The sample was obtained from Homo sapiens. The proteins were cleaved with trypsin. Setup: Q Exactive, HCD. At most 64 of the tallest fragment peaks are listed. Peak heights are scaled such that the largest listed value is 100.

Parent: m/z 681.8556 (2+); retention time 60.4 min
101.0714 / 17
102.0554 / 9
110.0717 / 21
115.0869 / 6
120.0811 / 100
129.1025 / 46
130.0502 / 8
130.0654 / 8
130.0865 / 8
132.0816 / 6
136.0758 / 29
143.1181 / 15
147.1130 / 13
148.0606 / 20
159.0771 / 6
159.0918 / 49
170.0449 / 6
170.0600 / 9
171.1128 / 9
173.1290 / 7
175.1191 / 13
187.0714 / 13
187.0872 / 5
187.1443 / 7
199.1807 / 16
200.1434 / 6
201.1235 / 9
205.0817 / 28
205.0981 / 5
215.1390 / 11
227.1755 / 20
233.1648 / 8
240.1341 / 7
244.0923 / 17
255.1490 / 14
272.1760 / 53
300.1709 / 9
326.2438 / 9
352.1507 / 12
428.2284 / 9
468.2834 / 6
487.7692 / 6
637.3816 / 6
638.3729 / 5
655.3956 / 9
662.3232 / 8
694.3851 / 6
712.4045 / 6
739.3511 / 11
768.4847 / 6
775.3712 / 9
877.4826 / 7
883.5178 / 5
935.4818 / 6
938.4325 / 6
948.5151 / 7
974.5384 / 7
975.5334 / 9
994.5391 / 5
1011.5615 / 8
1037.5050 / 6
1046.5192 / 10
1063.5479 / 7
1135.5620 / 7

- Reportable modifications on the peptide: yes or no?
  No, none.

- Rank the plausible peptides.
  WIQKVIDQFGE (high)

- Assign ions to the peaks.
  148.06 -> y1+ | 205.08 -> y2+ | 352.15 -> y3+ | 935.48 -> y8+ | 1063.55 -> y9+ | 300.17 -> b2+ | 428.23 -> b3+ | 655.40 -> b5+ | 768.48 -> b6+ | 883.52 -> b7+ | 1011.56 -> b8+ | 130.05 -> y1-H2O+ | 187.07 -> y2-H2O+ | 1046.52 -> y9-NH3+ | 637.38 -> b5-H2O+ | 638.37 -> b5-NH3+ | 994.54 -> b8-NH3+ | 272.18 -> a2+ | 205.10 -> int. FG | 244.09 -> int. DQ | 101.07 -> immonium Q | 102.06 -> immonium E | 120.08 -> immonium F | 159.09 -> immonium W

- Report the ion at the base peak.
  Identity of m/z 120.0811: immonium F - the immonium ion of phenylalanine.